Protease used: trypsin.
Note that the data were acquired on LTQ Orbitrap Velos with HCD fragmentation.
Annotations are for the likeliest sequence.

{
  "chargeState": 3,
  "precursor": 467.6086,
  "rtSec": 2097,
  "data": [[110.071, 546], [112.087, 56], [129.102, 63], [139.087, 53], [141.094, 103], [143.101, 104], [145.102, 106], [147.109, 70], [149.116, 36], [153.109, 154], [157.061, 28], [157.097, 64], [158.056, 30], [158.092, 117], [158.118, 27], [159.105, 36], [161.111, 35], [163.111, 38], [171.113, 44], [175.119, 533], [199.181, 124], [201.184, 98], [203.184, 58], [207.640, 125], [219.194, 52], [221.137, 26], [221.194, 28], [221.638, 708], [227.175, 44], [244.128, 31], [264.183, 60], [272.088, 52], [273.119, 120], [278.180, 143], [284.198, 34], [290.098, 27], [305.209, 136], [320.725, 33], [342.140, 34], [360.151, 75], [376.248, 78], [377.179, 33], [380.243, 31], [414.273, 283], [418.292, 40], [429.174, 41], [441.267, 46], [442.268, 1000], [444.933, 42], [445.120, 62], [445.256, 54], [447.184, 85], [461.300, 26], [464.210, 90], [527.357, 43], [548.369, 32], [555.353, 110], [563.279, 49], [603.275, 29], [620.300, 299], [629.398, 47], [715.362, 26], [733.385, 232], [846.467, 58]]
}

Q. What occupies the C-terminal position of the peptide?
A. Arginine, written R.

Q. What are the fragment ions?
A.
175.119 → y1 +R
377.179 → y3 +SD
464.210 → y4 +S
563.279 → y5 +V
620.300 → y6 +G
733.385 → y7 +I
846.467 → y8 +I
442.268 → b1 +(itraq8)-H
221.638 → b1^2
555.353 → b2 +L
278.180 → b2^2
158.092 → y1-NH3
273.119 → y2-NH3
360.151 → y3-NH3
447.184 → y4-NH3
603.275 → y6-NH3
414.273 → a1
527.357 → a2
129.102 → internal GV-CO
157.097 → internal GV
171.113 → internal IG
199.181 → internal LI-CO
227.175 → internal LI
244.128 → internal GVS
272.088 → internal SSD-H2O
284.198 → internal IIG
290.098 → internal SSD
110.071 → imm(H)
112.087 → imm(R-NH3)
305.209 → intact tag

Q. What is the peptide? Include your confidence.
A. (itraq8)-HLIIGVSSDR
Probability: 99%

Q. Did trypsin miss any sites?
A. No, none.